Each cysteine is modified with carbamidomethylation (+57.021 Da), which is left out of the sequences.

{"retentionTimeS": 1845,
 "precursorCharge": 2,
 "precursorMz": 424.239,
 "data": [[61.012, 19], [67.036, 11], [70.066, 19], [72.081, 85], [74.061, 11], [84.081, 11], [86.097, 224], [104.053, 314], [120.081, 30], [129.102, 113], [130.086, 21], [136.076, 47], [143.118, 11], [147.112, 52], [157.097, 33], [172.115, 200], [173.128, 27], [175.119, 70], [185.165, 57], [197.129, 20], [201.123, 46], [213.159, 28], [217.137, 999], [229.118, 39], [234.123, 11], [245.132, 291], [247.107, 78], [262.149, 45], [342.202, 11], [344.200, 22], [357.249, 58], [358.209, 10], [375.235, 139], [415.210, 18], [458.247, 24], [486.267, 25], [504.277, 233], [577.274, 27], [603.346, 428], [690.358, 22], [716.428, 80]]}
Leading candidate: MLVELSR
Confidence: 0.99
Also possible: n/a
Mods: none | Calculated monoisotopic mass: 846.4633 Da | Explained intensity: 79% | Bonds covered: 6 of 6
Interpreted peaks: y1 = 175.12, y2 = 262.15, y3 = 375.24, y4 = 504.28, y5 = 603.35, y6 = 716.43, b2 = 245.13, b3 = 344.20, y3-NH3 = 358.21, y4-H2O = 486.27, a2 = 217.14, int(LS-CO) = 173.13, int(LV-CO) = 185.17, int(LS) = 201.12, int(LV) = 213.16, int(VE) = 229.12, int(LVE) = 342.20, imm V = 72.08, imm L/I = 86.10, imm M = 104.05

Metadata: The origin of the sample is Psylliodes chrysocephalus. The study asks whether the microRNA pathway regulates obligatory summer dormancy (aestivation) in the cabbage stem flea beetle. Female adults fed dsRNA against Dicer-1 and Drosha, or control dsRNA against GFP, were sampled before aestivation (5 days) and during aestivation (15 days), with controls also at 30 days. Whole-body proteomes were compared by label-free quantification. Sample conditions: material: whole body, adult females (pool of 4). Proteolysis was carried out with trypsin. Fragmentation by HCD; spectra measured on Q Exactive.